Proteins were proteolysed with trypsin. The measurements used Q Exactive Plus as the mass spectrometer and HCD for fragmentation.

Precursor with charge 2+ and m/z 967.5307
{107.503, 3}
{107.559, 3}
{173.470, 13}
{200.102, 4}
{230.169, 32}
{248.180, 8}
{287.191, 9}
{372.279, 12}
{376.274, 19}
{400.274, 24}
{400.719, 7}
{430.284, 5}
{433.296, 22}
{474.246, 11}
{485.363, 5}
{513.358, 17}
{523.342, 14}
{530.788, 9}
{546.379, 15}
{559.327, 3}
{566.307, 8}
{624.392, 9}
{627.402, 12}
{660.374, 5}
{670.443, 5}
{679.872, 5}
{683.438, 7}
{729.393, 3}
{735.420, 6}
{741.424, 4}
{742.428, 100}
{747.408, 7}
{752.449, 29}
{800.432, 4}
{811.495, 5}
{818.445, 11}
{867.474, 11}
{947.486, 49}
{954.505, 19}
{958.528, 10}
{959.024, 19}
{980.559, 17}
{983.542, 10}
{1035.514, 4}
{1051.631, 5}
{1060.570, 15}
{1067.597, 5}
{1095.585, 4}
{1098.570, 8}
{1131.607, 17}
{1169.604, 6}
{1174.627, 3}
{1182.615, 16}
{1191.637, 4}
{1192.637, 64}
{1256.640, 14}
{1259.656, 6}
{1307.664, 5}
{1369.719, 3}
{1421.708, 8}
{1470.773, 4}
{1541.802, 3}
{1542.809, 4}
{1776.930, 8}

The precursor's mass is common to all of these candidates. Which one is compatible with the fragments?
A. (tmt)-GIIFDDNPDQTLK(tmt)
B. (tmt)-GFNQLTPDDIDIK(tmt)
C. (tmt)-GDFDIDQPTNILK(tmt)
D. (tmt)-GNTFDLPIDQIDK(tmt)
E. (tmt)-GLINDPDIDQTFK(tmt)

Choice E, (tmt)-GLINDPDIDQTFK(tmt).

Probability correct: 99%
What each peak is: y1+ (376.274), y2+ (523.342), y3+ (624.392), y4+ (752.449), y5+ (867.474), y6+ (980.559), y7+ (1095.585), y8+ (1192.637), y9+ (1307.664), y10+ (1421.708), b1+ (287.191), b2+ (400.274), b3+ (513.358), b4+ (627.402), b5+ (742.428), b7+ (954.505), b8+ (1067.597), b9+ (1182.615), y4-NH3+ (735.420), y8-H2O+ (1174.627), a2+ (372.279), a3+ (485.363), p-H2O++ (958.528), p-NH3++ (959.024), cleaved tag (230.169)